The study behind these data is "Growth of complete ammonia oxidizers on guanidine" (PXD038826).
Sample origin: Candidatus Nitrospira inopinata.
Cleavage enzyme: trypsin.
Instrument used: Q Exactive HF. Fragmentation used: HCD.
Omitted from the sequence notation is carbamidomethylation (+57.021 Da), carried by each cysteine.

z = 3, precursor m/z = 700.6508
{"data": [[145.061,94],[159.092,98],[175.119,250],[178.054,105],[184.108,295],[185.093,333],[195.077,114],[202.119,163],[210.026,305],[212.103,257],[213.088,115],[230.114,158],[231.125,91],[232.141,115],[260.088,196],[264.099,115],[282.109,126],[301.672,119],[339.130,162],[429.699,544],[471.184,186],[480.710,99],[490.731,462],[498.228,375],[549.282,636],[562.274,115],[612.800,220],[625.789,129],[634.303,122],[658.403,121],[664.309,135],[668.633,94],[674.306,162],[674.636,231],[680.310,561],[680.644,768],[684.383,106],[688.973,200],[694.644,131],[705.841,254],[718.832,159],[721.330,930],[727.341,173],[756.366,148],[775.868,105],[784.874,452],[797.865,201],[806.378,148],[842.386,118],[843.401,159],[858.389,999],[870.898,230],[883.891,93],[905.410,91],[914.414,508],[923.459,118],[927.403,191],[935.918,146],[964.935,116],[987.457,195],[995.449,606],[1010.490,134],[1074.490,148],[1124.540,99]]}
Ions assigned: -
Putative peptide: no peptide assigned